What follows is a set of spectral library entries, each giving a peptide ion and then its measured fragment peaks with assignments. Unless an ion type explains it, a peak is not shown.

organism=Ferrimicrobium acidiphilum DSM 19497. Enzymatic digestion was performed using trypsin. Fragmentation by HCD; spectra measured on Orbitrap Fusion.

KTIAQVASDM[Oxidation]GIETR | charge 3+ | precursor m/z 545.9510
200.139 75 int(QV-28)
228.134 17 int(QV)
276.167 39 y2
343.233 23 b3
405.209 87 y3
518.295 20 y4
525.305 24 b5-17
542.334 71 b5
575.318 100 y5
624.374 18 b6-17
641.401 99 b6
712.436 30 b7
722.363 47 y6
837.380 37 y7
914.502 39 b9
924.413 81 y8
995.445 41 y9
Estimated probability: 99%